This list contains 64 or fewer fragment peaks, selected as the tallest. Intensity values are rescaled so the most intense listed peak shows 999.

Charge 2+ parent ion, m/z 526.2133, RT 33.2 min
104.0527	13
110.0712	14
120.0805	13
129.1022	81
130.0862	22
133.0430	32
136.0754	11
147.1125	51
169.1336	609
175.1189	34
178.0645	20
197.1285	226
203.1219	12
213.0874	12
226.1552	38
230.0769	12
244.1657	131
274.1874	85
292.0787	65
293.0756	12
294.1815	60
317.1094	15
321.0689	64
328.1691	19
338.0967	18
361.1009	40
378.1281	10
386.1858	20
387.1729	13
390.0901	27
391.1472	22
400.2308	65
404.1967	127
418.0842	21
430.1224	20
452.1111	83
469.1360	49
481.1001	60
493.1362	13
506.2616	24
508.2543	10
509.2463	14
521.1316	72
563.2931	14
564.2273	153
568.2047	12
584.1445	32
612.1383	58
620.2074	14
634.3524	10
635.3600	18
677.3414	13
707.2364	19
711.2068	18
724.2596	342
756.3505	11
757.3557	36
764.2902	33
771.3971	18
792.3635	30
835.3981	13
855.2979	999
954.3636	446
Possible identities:
1. PVMC[Carbamidomethyl]C[Carbamidomethyl]C[Carbamidomethyl]PK	high
PTMs: carbamidomethylation on C4, carbamidomethylation on C5 and carbamidomethylation on C6; Formula: C41H70N12O12S4; Bonds covered: 7 of 7; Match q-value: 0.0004; From protein: Uncharacterized protein (g.15511, A0A1B6GPT9); Order not shown by the fragments: none
Matched peaks: 147.1125 y1 +K; 244.1657 y2 +P; 404.1967 y3 +C[Carbamidomethyl]; 564.2273 y4 +C[Carbamidomethyl]; 724.2596 y5 +C[Carbamidomethyl]; 855.2979 y6 +M; 954.3636 y7 +V; 197.1285 b2 +PV; 328.1691 b3 +M; 129.1022 y1-18; 130.0862 y1-17; 226.1552 y2-18; 386.1858 y3-18; 387.1729 y3-17; 707.2364 y5-17; 169.1336 a2; 292.0787 internal-MC[Carbamidomethyl]; 293.0756 internal-C[Carbamidomethyl]C[Carbamidomethyl]-28; 321.0689 internal-C[Carbamidomethyl]C[Carbamidomethyl]; 391.1472 internal-VMC[Carbamidomethyl]; 452.1111 internal-MC[Carbamidomethyl]C[Carbamidomethyl]; 481.1001 internal-C[Carbamidomethyl]C[Carbamidomethyl]C[Carbamidomethyl]; 612.1383 internal-MC[Carbamidomethyl]C[Carbamidomethyl]C[Carbamidomethyl]; 104.0527 Imm-M; 133.0430 Imm-C(cam)

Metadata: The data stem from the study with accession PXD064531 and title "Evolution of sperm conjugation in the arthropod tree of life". Spermatostyles microdissected from seminal vesicles, sperm removed, solubilised in Laemmli buffer, separated by SDS-PAGE into 4 slices, in-gel trypsin digestion; nanoLC C18 90 min gradient on Orbitrap Fusion Lumos, data-dependent top-20 CID MS/MS. Experimental condition: organism: Cuerna striata; material: spermatostyles (pooled from several males); extract: SDS-PAGE gel slice, in-gel tryptic digest; fraction: gel slice 3. Protease for the digest: trypsin. Spectra were acquired on Orbitrap Fusion Lumos.